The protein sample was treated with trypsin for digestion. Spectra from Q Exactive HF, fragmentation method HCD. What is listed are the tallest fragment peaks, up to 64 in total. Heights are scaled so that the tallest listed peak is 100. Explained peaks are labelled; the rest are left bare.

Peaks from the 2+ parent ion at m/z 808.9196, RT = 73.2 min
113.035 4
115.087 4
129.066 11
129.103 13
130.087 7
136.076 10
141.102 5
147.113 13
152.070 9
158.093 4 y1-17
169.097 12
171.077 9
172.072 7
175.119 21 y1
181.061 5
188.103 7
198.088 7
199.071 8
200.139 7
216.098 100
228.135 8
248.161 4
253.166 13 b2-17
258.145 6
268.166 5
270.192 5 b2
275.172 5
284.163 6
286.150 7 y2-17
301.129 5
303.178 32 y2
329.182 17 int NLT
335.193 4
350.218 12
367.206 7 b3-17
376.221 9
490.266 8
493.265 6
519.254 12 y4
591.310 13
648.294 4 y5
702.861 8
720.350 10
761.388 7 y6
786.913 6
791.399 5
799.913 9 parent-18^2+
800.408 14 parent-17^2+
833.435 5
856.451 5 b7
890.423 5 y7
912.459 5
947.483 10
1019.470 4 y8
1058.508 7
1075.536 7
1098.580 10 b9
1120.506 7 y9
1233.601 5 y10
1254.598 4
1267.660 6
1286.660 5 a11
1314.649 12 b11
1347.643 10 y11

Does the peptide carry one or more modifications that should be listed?
No.

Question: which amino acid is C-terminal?
R (arginine).

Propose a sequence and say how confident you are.
IRNLTEELESEQR (99%)

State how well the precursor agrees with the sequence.
Calculation gives m/z 808.9156, hence an error of +5.0 ppm.